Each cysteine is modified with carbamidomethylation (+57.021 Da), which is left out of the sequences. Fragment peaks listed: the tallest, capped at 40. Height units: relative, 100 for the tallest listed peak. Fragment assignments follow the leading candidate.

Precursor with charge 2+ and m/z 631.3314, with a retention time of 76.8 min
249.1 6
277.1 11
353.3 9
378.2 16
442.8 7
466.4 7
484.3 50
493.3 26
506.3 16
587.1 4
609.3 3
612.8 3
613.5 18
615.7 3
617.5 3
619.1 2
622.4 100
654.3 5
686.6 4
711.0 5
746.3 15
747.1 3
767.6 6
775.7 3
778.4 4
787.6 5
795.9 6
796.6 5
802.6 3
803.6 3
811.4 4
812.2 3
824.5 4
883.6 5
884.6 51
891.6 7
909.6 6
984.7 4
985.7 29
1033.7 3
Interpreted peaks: 353.3 [y3], 466.4 [y4], 686.6 [y6], 787.6 [y7], 884.6 [y8], 442.8 [y8²⁺], 985.7 [y9], 493.3 [y9²⁺], 277.1 [b2], 378.2 [b3], 796.6 [b7], 909.6 [b8], 484.3 [y9-H2O²⁺], 778.4 [b7-H2O], 891.6 [b8-H2O], 249.1 [a2], 622.4 [precursor-H2O²⁺]
Peptide call: FETPTGYLPTK(+8.01) (0.99)
Formula: C53[13C]6H88N10[15N]2O18 | Theoretical neutral mass: 1260.6482 Da | Intensity explained: 74% | Bonds covered: 6 of 10 | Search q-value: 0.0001 | Organism: Staphylococcus aureus

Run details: organism=Staphylococcus aureus subsp. aureus str. Newman. The peptides come from proteins digested with trypsin. Frag. method: CID. Fragment masses are of low resolution, good to about 0.5 m/z.